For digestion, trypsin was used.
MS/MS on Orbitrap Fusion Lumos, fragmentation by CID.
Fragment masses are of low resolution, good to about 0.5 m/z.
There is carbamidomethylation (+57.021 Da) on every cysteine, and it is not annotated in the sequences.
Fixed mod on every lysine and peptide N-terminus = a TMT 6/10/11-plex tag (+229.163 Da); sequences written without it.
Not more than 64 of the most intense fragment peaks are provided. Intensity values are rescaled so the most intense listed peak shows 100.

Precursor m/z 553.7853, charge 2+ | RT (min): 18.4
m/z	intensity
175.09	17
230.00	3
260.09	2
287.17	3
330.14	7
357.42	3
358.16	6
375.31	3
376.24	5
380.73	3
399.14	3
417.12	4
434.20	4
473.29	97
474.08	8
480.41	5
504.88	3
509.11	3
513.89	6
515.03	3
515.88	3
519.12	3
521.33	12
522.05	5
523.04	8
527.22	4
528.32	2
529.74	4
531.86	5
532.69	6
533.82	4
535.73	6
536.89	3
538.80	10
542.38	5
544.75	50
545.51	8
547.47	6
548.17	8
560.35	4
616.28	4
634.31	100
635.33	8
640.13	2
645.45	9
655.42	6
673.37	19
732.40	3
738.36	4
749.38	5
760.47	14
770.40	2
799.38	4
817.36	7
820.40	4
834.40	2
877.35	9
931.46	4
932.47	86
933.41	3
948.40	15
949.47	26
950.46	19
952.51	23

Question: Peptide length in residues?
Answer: A total of 9 residues.

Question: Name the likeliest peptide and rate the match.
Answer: GADSLSGDR - high, 99%

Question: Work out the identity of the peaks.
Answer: 175.09 = y1; 287.17 = b1; 358.16 = b2; 434.20 = y4; 473.29 = b3; 542.38 = b4-H2O; 544.75 = parent-H2O++; 560.35 = b4; 616.28 = y6-H2O; 634.31 = y6; 635.33 = y6 isotope; 645.45 = a5; 655.42 = b5-H2O; 673.37 = b5; 749.38 = y7; 760.47 = b6; 799.38 = b7-H2O; 817.36 = b7; 820.40 = y8; 932.47 = b8; 933.41 = b8 isotope

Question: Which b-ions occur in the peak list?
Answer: b1, b2, b3, b4, b5, b6, b7 and b8.

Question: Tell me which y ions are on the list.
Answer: y1, y4, y6, y7 and y8.

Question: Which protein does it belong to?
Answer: Histone deacetylase 2 (HDAC2, Q92769), residues 263 to 271.

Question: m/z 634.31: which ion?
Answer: Peak at m/z 634.31, assigned y6: the last 6 residues (SLSGDR), charge 1+.